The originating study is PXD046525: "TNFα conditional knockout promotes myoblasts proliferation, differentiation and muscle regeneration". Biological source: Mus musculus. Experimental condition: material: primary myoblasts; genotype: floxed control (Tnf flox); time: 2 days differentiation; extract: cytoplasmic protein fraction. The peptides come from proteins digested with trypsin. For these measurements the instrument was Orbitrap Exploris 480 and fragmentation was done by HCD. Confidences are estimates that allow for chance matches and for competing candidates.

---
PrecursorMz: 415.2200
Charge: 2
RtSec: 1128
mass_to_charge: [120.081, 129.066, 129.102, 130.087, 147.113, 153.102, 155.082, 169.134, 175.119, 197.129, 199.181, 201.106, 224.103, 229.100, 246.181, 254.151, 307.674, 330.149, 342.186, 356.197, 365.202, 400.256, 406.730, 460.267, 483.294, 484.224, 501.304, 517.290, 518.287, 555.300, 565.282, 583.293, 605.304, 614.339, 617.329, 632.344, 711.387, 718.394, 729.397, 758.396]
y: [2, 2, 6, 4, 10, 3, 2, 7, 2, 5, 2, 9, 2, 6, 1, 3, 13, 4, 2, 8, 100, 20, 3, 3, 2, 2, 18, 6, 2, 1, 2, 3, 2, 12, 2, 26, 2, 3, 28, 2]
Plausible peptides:
  AGSPGWVR | 90%
Error: +1.5 ppm
Matched intensity: 13%
Bond coverage: 6 of 7
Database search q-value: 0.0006
Measured neutral mass: 828.425 Da
Peptide ends: one end was not made by the enzyme
Peak assignments: 307.67 y5²⁺ | 614.34 y5 | 517.29 y4 | 460.27 y3 | 342.19 y6-H2O²⁺ | 129.07 b2 | 175.12 y1 | 758.40 y7